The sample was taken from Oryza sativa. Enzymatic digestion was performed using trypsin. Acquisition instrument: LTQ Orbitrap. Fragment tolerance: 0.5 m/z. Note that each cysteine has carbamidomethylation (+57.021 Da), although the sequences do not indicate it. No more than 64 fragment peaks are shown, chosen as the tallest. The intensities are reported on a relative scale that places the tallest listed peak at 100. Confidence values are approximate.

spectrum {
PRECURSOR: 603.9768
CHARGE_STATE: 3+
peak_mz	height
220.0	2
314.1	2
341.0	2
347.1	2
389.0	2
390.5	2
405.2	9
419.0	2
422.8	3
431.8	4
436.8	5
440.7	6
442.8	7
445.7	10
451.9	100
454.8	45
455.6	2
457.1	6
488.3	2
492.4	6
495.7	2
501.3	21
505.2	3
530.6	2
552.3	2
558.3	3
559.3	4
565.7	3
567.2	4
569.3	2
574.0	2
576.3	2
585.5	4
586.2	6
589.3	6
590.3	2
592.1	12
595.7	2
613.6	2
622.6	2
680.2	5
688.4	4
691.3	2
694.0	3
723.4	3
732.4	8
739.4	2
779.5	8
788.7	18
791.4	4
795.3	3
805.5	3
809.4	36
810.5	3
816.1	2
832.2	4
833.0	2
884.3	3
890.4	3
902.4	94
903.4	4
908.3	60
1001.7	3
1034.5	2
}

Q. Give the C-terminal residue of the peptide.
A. K = lysine.

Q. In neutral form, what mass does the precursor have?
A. Taking the proton mass 1.00728 off the m/z and then multiplying by 3 gives 1808.909 Da.

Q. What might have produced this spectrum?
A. EHAGATLEVPSEEILSK (high)

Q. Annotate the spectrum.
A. {"b8 2+": 405.2, "b9-H2O 2+": 445.7, "y8 2+": 451.9, "b9 2+": 454.8, "y9 2+": 501.3, "y10 2+": 565.7, "b6": 567.2, "y5": 589.3, "y5 isotope": 590.3, "b7": 680.2, "b14 2+": 732.4, "b15 2+": 788.7, "y7": 805.5, "b8": 809.4, "b8 isotope": 810.5, "y8-H2O": 884.3, "b9-H2O": 890.4, "y8": 902.4, "y8 isotope": 903.4, "b9": 908.3}

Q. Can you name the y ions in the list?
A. y5, y7, y8, y9 and y10.

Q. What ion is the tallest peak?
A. m/z 451.9: y8 2+, the last 8 residues (PSEEILSK), charge 2+.

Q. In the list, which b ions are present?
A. b6, b7, b8, b9, b14 and b15.